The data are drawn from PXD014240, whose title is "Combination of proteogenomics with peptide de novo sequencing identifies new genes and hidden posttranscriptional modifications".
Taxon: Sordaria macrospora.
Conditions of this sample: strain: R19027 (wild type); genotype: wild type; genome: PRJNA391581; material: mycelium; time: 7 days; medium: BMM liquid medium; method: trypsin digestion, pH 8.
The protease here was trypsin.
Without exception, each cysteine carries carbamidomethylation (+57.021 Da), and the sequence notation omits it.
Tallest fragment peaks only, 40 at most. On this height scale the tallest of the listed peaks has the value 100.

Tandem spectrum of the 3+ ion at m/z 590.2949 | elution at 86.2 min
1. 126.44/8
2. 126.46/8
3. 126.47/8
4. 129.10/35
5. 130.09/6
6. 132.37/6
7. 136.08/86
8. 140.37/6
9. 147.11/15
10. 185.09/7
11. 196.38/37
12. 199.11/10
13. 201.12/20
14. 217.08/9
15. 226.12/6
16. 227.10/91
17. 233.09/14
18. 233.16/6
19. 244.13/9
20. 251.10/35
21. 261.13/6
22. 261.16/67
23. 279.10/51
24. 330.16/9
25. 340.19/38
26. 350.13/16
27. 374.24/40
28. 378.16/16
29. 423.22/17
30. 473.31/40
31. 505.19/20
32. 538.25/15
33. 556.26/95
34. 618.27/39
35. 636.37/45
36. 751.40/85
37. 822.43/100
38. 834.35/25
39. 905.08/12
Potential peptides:
1) YDPEITDIADYVLNK [confident, 99%]
PTMs: none | Chemical formula: C80H121N17O28 | Monoisotopic mass: 1767.8567 Da | Precursor error: +3.5 ppm | Share of listed intensity explained: 85% | Bonds covered: 11 of 14 | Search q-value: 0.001 | Termini: one end was not made by the enzyme | Order not shown by the fragments: Y1-D2, P3-E4, T6-D7
Annotated peaks: 129.10 y(1)-H2O+ | 130.09 y(1)-NH3+ | 136.08 imm Y | 147.11 y(1)+ | 199.11 internal PE-CO | 217.08 internal TD | 227.10 internal PE | 244.13 y(2)-NH3+ | 251.10 a(2)+ | 261.16 y(2)+ | 279.10 b(2)+ | 330.16 internal ITD | 340.19 internal PEI | 350.13 internal ADY | 374.24 y(3)+ | 378.16 internal DYV | 473.31 y(4)+ | 505.19 b(4)+ | 556.26 internal PEITD | 618.27 b(5)+ | 636.37 y(5)+ | 751.40 y(6)+ | 822.43 y(7)+ | 834.35 b(7)+